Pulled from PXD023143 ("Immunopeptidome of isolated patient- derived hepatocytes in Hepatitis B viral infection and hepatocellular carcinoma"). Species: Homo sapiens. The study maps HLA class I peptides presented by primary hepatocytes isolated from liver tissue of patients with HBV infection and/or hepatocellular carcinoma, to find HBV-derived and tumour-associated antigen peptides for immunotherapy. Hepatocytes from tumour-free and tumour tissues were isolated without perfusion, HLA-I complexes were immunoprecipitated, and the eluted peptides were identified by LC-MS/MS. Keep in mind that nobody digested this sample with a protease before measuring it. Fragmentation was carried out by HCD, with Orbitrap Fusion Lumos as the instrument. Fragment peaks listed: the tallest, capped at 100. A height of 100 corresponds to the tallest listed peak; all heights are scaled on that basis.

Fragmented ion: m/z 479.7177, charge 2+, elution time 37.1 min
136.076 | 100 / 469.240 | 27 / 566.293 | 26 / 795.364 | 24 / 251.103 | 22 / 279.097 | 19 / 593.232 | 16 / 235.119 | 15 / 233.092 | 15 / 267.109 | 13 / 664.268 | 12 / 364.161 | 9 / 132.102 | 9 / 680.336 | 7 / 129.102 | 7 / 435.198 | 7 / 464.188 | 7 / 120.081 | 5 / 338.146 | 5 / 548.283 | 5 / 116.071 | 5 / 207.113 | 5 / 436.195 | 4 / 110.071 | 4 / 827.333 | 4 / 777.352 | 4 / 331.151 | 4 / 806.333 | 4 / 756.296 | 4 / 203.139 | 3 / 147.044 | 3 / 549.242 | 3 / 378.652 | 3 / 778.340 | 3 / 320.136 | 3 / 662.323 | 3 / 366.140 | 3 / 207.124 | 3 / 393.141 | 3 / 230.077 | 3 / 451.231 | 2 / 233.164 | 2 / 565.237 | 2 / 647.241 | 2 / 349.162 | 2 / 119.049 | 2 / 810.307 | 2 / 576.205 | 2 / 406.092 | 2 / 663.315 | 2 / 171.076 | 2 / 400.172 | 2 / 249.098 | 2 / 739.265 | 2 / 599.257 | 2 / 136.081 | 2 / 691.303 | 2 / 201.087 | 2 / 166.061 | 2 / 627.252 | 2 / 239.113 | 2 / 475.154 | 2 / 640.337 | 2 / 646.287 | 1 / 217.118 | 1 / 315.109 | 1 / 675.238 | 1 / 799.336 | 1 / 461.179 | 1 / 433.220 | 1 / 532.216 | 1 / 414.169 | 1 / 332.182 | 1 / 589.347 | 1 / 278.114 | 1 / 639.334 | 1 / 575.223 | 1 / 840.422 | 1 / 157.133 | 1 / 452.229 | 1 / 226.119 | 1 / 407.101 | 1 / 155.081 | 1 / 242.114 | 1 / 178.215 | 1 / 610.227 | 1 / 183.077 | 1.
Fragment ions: 132.102 -> y(1) | 203.139 -> y(2) | 332.182 -> y(3) | 469.240 -> y(4) | 566.293 -> y(5) | 680.336 -> y(6) | 795.364 -> y(7) | 279.097 -> b(2) | 393.141 -> b(3) | 627.252 -> b(5) | 756.296 -> b(6) | 378.652 -> b(6)^2 | 827.333 -> b(7) | 414.169 -> b(7)^2 | 451.231 -> y(4)-H2O | 226.119 -> y(4)-H2O^2 | 548.283 -> y(5)-H2O | 662.323 -> y(6)-H2O | 663.315 -> y(6)-NH3 | 777.352 -> y(7)-H2O | 778.340 -> y(7)-NH3 | 610.227 -> b(5)-NH3 | 739.265 -> b(6)-NH3 | 810.307 -> b(7)-NH3 | 251.103 -> a(2) | 599.257 -> a(5) | 799.336 -> a(7) | 183.077 -> int EA-H2O | 201.087 -> int EA | 207.124 -> int PH-CO | 230.077 -> int DN | 235.119 -> int PH | 239.113 -> int HE-CO | 249.098 -> int HE-H2O | 267.109 -> int HE | 320.136 -> int HEA-H2O | 338.146 -> int HEA | 349.162 -> int NPH | 364.161 -> int PHE | 435.198 -> int PHEA | 464.188 -> int DNPH | 110.071 -> H immonium | 136.076 -> Y immonium
Leading candidate: YDNPHEAL (confidence 99%)
Modifications: none
Calculated mass: 957.4192 Da
Share of listed intensity explained: 73%
Bonds covered: 7 of 7
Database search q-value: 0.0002
From protein: Pre-mRNA-processing-splicing factor 8 (PRPF8, Q6P2Q9)
Observed mass: 957.421 Da
Residues whose order the peaks leave open: none